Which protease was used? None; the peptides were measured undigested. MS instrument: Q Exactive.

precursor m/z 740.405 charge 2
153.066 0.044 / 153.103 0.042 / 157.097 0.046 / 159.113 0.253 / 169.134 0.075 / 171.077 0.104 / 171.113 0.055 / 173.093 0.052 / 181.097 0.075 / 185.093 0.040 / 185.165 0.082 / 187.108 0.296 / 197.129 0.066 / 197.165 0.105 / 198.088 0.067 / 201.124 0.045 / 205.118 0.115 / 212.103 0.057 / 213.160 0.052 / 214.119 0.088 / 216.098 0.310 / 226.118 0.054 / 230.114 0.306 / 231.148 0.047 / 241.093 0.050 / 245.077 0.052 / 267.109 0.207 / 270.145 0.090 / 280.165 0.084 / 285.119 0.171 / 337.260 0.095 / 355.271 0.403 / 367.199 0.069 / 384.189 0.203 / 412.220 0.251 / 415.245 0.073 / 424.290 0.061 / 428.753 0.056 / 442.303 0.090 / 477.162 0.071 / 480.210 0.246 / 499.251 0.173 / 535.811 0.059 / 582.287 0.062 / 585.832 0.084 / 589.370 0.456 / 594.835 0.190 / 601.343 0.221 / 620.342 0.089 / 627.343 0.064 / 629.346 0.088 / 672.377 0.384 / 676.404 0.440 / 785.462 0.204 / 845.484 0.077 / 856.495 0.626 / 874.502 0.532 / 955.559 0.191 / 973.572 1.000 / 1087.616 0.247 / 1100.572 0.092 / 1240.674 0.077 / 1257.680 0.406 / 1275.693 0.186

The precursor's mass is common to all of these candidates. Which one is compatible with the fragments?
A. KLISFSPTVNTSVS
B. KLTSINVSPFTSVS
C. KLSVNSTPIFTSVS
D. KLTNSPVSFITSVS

The peptide is KLISFSPTVNTSVS (A). How many b and y ions does each candidate match? 10 for A, 4 for B, 4 for C and 4 for D.

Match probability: 99%
Fragment annotation:
m/z 157.097: int SP-CO
m/z 185.093: int SP
m/z 187.108: y2-H2O
m/z 198.088: int NT-H2O
m/z 201.124: int IS
m/z 205.118: y2
m/z 214.119: int VN
m/z 216.098: int NT
m/z 337.260: b3-H2O
m/z 355.271: b3
m/z 412.220: int PTVN
m/z 424.290: b4-H2O
m/z 428.753: b8-H2O++
m/z 442.303: b4
m/z 585.832: b11-H2O++
m/z 589.370: b5
m/z 594.835: b11++
m/z 629.346: b12-H2O++
m/z 676.404: b6
m/z 856.495: b8-H2O
m/z 874.502: b8
m/z 955.559: b9-H2O
m/z 973.572: b9
m/z 1087.616: b10
m/z 1257.680: b12-H2O
m/z 1275.693: b12